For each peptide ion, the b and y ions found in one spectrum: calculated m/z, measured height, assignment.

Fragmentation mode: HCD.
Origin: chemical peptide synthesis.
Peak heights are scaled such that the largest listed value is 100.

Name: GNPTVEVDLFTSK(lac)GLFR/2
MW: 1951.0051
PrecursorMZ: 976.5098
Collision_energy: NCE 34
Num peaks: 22
172.072 12 b2
175.119 20 y1
269.124 4 b3
322.187 11 y2
370.172 7 b4
435.271 6 y3
469.241 5 b5
492.293 24 y4
598.283 6 b6
692.409 12 y5
697.352 2 b7
779.441 27 y6
880.489 49 y7
925.463 1 b9
1027.557 63 y8
1140.641 69 y9
1255.668 100 y10
1354.737 65 y11
1483.779 99 y12
1582.848 30 y13
1683.895 12 y14
1780.948 3 y15

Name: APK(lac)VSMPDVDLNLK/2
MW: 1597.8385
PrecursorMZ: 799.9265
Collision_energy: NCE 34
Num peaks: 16
147.113 30 y1
169.097 11 b2
260.197 14 y2
369.213 100 b3
374.240 20 y3
468.282 18 b4
487.324 17 y4
555.314 12 b5
602.351 6 y5
686.354 11 b6
701.419 13 y6
913.499 50 y8
1044.539 15 y9
1131.571 50 y10
1230.640 33 y11
1430.756 14 y12

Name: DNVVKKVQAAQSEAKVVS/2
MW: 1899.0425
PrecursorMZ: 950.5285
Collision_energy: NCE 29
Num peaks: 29
230.077 28 b2
329.146 45 b3
428.214 15 b4
432.282 9 y4
503.319 6 y5
684.404 17 b6
699.373 9 b13(2+)
719.393 4 y7
734.891 13 b14(2+)
736.925 4 y14(2+)
783.472 15 b7
786.459 6 y15(2+)
798.939 57 b15(2+)
848.473 100 b16(2+)
893.015 6 y17(2+)
898.007 92 b17(2+)
911.531 9 b8
918.489 6 y9
982.568 6 b9
989.526 4 y10
1053.605 6 b10
1117.585 4 y11
1181.664 6 b11
1216.653 6 y12
1344.748 9 y13
1397.738 4 b13
1468.775 6 b14
1472.843 4 y14
1571.911 2 y15

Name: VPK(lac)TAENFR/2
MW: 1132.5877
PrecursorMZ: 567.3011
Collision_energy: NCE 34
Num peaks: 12
175.119 20 y1
197.128 8 b2
322.187 2 y2
397.245 12 b3
436.230 6 y3
469.241 6 y7(2+)
517.767 100 y8(2+)
565.273 4 y4
636.310 21 y5
737.358 71 y6
937.474 46 y7
1034.526 14 y8

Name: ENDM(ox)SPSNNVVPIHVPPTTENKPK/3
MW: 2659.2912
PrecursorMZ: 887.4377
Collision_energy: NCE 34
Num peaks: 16
147.113 16 y1
244.093 7 b2
244.166 25 y2
359.120 6 b3
372.261 5 y3
486.303 6 y4
506.277 13 y9(2+)
624.341 5 y11(2+)
729.409 8 y13(2+)
817.441 12 y7
914.494 10 y8
1011.547 100 y9
1034.563 13 y19(2+)
1078.079 7 y20(2+)
1110.615 7 y10
1457.811 20 y13

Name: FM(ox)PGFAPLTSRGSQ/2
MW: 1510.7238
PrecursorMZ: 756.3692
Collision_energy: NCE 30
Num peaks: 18
147.076 10 y1
295.111 26 b2
423.227 6 y8(2+)
449.185 4 b4
458.746 3 y9(2+)
534.263 4 y5
596.254 4 b5
609.317 75 y12(2+)
635.311 5 y6
667.291 4 b6
682.835 3 y13(2+)
683.335 3 b13(2+)
748.395 4 y7
845.448 84 y8
916.485 27 y9
1063.553 8 y10
1120.575 9 y11
1217.627 100 y12

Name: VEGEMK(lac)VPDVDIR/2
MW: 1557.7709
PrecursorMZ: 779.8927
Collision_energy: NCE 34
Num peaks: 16
175.119 19 y1
229.118 18 b2
286.140 11 b3
288.203 77 y2
403.230 5 y3
415.182 9 b4
502.298 20 y4
546.223 3 b5
714.378 100 y6
746.339 7 b6
813.446 38 y7
845.407 3 b7
1013.563 25 y8
1144.603 21 y9
1273.646 2 y10
1330.667 14 y11

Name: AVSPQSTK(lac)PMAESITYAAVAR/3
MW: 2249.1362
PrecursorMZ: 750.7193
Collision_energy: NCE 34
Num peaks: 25
171.113 16 b2
175.119 37 y1
246.156 7 y2
258.145 11 b3
345.224 10 y3
355.198 4 b4
416.262 19 y4
436.230 3 b8(2+)
483.256 4 b5
484.756 10 b9(2+)
487.299 33 y5
570.288 3 b6
650.362 54 y6
671.336 5 b7
690.353 5 y13(2+)
751.410 100 y7
864.494 19 y8
871.452 26 b8
951.526 37 y9
1080.568 31 y10
1151.605 23 y11
1170.582 3 b11
1282.646 6 y12
1299.625 4 b12
1379.699 17 y13

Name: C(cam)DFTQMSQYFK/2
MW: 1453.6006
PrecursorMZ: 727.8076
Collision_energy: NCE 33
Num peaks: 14
147.113 31 y1
276.065 100 b2
294.181 34 y2
423.133 38 b3
457.245 32 y3
524.181 8 b4
585.303 8 y4
652.240 5 b5
672.335 34 y5
803.376 36 y6
931.434 21 y7
1032.482 36 y8
1179.550 18 y9
1294.577 6 y10

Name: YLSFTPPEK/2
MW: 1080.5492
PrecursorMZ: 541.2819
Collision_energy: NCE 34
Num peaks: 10
147.113 14 y1
277.155 20 b2
364.187 3 b3
373.208 14 y3
470.261 100 y4
571.309 15 y5
718.377 4 y6
805.409 69 y7
806.408 26 b7
918.493 8 y8

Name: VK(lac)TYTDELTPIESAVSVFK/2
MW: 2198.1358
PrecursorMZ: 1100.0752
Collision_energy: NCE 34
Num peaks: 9
147.113 39 y1
294.181 49 y2
300.192 100 b2
401.239 68 b3
480.282 77 y4
579.350 22 y5
650.387 22 y6
737.419 21 y7
1177.646 31 y11

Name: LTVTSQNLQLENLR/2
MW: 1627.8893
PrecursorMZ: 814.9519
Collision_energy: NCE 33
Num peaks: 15
175.119 45 y1
215.139 42 b2
288.203 10 y2
314.207 6 b3
402.246 25 y3
415.255 10 b4
531.289 35 y4
644.373 46 y5
772.431 53 y6
885.515 42 y7
999.558 74 y8
1127.617 40 y9
1214.649 97 y10
1315.696 100 y11
1414.765 24 y12

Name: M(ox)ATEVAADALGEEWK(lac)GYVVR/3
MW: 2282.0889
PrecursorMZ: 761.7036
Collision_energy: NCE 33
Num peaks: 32
175.119 29 y1
219.080 14 b2
274.187 18 y2
320.127 6 b3
373.256 20 y3
397.232 4 y6(2+)
449.170 9 b4
490.272 4 y7(2+)
536.319 15 y4
548.238 14 b5
593.341 100 y5
619.276 14 b6
690.313 7 b7
704.367 13 y11(2+)
793.457 48 y6
805.340 24 b8
876.377 22 b9
979.536 58 y7
982.492 1 y17(2+)
989.461 4 b10
1046.482 3 b11
1068.534 5 y19(2+)
1108.579 31 y8
1175.525 2 b12
1237.621 15 y9
1294.643 49 y10
1304.568 3 b13
1407.727 6 y11
1478.764 1 y12
1490.647 1 b14
1593.791 1 y13
1664.828 1 y14

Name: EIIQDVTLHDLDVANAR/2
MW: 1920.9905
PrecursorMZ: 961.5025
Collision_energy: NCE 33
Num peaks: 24
175.119 30 y1
243.134 59 b2
246.156 7 y2
356.218 9 b3
360.199 7 y3
431.236 16 y4
505.754 20 y9(2+)
530.305 74 y5
599.304 7 b5
612.820 5 y11(2+)
645.331 18 y6
662.354 9 y12(2+)
719.868 5 y13(2+)
758.416 54 y7
840.439 8 y15(2+)
873.442 49 y8
874.447 7 b16(2+)
1010.501 100 y9
1123.585 42 y10
1164.589 6 b10
1224.633 78 y11
1323.702 26 y12
1438.729 46 y13
1566.787 20 y14